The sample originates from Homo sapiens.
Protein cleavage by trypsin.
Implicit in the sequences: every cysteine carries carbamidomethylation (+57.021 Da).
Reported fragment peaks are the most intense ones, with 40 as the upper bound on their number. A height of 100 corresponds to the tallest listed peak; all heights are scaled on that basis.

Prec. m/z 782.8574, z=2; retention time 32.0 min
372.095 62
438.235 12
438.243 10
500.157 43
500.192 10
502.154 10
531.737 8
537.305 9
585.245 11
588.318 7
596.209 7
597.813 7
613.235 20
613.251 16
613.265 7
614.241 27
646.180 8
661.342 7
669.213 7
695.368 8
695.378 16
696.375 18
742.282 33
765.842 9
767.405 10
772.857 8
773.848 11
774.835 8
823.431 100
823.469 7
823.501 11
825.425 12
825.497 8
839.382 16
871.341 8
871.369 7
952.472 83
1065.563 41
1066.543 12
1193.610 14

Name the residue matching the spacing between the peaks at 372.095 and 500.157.
Taking the difference yields 128.062, in agreement with glutamine (Q), residue mass 128.059.

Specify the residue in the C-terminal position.
Lysine, K.

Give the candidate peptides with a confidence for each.
Y[Phospho]QQLEGAGTVFGSK
Posterior probability: 99%

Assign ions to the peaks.
438.235 → y4
537.305 → y5
695.368 → y7
823.431 → y9
952.472 → y10
1065.563 → y11
1193.610 → y12
661.342 → y13 2+
372.095 → b2
500.157 → b3
613.235 → b4
742.282 → b5
596.209 → b4-NH3
585.245 → a4
773.848 → parent-H2O 2+

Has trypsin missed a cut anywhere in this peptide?
Zero.

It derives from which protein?
Myb/SANT-like DNA-binding domain-containing protein 2 (MSANTD2, Q6P1R3), residues 126 to 139.

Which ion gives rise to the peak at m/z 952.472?
mz=952.472; ion=y10; description=the last 10 residues (EGAGTVFGSK), charge 1+